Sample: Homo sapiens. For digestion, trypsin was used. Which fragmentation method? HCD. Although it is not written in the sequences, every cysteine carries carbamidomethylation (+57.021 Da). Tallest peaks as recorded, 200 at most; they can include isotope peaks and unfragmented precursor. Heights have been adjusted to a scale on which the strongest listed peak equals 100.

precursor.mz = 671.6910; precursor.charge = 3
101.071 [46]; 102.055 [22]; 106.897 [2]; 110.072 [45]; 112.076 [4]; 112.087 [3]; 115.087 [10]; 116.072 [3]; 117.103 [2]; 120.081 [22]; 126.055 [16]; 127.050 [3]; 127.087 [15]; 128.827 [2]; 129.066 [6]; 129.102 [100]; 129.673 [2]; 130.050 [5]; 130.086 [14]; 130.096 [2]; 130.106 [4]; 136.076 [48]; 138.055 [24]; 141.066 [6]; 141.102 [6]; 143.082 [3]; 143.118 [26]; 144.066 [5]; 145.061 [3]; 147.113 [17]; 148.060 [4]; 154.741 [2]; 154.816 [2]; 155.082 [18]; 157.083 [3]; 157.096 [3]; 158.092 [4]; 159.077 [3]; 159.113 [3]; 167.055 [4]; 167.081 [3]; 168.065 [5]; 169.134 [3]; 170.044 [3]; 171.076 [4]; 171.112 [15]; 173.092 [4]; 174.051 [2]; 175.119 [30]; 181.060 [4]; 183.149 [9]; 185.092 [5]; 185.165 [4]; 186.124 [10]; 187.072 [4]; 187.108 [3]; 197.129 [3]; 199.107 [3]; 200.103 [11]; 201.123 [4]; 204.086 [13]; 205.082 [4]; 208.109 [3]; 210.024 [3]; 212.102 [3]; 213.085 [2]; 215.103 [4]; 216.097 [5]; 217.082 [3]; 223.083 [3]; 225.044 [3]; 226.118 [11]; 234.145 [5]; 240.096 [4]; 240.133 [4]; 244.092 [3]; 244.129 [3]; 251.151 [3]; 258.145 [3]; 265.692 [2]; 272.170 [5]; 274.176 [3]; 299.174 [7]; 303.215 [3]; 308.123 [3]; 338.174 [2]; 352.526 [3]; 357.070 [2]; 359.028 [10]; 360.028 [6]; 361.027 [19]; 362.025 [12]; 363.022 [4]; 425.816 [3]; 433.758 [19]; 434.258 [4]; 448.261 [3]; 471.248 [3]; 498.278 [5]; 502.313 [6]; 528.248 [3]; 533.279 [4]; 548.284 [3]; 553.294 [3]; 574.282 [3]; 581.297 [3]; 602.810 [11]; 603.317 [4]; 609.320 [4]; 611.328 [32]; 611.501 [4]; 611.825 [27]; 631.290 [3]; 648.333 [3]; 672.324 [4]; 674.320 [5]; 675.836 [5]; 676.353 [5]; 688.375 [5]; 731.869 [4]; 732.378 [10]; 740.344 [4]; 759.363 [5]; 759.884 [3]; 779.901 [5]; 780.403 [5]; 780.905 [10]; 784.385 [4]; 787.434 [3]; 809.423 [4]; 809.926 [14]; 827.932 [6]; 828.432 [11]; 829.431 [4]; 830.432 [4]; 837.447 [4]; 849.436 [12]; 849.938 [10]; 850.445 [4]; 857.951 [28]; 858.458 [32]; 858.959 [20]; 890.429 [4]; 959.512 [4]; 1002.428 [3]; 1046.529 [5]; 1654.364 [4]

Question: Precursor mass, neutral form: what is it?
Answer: The value is 2012.051 Da, the product of (m/z − 1.00728) and 3.

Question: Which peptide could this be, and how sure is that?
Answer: VAQPGPLEPEEPRAGGRPR - secure, 99%

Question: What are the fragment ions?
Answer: y1 = 175.12 | y2 = 272.17 | y8++ = 433.76 | y9++ = 498.28 | y11++ = 611.33 | y12++ = 675.84 | y13++ = 732.38 | y14++ = 780.91 | y15++ = 809.42 | y16++ = 857.95 | b2 = 171.11 | b3 = 299.17 | y1-NH3 = 158.09 | y11-NH3++ = 602.81 | y16-NH3++ = 849.44 | b6-NH3 = 533.28 | b16-H2O++ = 784.39 | a2 = 143.12 | imm. Q = 101.07 | imm. E = 102.06 | imm. R-NH3 = 112.09 | y8++ iso1 = 434.26 | y11-NH3++ iso1 = 603.32 | y11++ iso1 = 611.83 | y16-NH3++ iso1 = 849.94 | y16-NH3++ iso2 = 850.45 | y16++ iso1 = 858.46 | y16++ iso2 = 858.96

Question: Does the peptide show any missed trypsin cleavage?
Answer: The number of missed sites is 1: after R13.

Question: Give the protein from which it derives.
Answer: DDRGK domain-containing protein 1 (DDRGK1, Q96HY6), residues 47 to 65.